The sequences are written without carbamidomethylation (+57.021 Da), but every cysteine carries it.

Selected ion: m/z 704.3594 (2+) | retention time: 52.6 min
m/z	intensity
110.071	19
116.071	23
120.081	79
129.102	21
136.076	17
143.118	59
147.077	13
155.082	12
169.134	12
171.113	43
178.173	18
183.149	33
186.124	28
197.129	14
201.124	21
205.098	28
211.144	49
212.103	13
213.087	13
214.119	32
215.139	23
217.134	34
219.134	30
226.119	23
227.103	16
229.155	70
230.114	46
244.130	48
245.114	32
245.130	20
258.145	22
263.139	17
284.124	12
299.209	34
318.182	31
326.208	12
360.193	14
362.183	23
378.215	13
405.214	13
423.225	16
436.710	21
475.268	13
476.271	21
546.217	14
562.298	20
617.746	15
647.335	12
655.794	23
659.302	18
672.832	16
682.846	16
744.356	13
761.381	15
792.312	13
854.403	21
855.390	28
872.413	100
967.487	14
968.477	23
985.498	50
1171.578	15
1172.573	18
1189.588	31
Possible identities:
* VGGISDTNQIFGLS, 90%
PTMs: none
Theoretical neutral mass: 1406.7042 Da
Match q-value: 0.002
Protein: Pepsin A (PGA, P00791)
Position in protein: 150-163
Residues whose order the peaks leave open: V1-G3, I4-N8, F11-G12, L13-S14
Peak identities:
- 120.081: imm(F)
- 129.102: a2
- 186.124: a3
- 201.124: y2-H2O
- 214.119: b3
- 219.134: y2
- 258.145: y3-H2O
- 318.182: internal IFG
- 405.214: y4-H2O
- 423.225: y4
- 744.356: b8
- 761.381: y7-NH3
- 854.403: b9-H2O
- 855.390: b9-NH3
- 872.413: b9
- 967.487: b10-H2O
- 968.477: b10-NH3
- 985.498: b10
- 1171.578: b12-H2O
- 1172.573: b12-H2O+i
- 1189.588: b12

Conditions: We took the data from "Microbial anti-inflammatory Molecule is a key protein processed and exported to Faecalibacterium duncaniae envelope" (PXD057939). The biological source of the sample is Faecalibacterium duncaniae. The study characterises the localisation and processing of the anti-inflammatory protein MAM in Faecalibacterium duncaniae A2-165. Culture supernatant peptides were sampled across growth (6, 9, 18, 25 h; four replicate cultures), and envelope and cytoplasmic fractions and a LiCl surface extract were profiled by proteomics. Experimental condition: strain: A2-165; medium: BHIS-GAC (brain heart infusion, yeast extract, glucose, acetate, cysteine); material: culture supernatant; extract: Oasis HLB solid-phase extraction, 10 kDa filtrate (peptides); time: 25 h (late stationary phase). These are peptides measured without any protease digest. Peptides were fragmented with HCD and the spectra were recorded on Orbitrap Fusion Lumos.